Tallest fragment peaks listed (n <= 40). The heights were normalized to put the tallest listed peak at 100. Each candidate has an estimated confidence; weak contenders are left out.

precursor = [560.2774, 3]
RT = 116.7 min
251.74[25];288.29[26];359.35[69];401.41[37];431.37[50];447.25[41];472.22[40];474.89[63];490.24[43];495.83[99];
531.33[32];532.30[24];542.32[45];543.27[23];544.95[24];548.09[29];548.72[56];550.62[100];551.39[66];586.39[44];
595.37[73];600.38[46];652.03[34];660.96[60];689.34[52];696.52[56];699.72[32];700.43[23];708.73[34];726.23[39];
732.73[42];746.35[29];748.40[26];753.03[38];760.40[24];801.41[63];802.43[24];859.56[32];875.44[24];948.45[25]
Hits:
  DFNLAQETC(+57.02)QLAIR	0.99
Formula: C71H115N21O24S; Theoretical neutral mass: 1677.8145 Da; Explained intensity: 45%; Residues whose order the peaks leave open: D1-F2, A5-Q6, Q10-L11
Peaks accounted for: y2 288.29 | y3 359.35 | y5 600.38 | y6 760.40 | y7^2+ 431.37 | y8^2+ 495.83 | y11^2+ 652.03 | y12^2+ 708.73 | b4 490.24 | b6 689.34 | b11^2+ 660.96 | b12^2+ 696.52 | b13^2+ 753.03 | b9-H2O^2+ 531.33 | y4 or b4-H2O 472.22 | y10^2+ or b10-H2O^2+ 595.37

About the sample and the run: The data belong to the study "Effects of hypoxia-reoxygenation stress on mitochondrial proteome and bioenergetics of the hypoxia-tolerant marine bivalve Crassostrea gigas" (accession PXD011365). Material from Magallana gigas was analysed. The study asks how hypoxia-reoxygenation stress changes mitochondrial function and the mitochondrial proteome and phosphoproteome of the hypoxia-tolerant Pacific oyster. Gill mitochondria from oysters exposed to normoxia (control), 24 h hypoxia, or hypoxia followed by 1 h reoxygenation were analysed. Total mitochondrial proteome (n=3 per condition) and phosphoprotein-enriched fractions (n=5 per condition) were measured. The sample: material: gill mitochondria; extract: phosphoprotein-enriched mitochondrial proteins. The protein sample was treated with trypsin for digestion. Fragmentation = CID. Fragment m/z values are accurate only to about 0.5.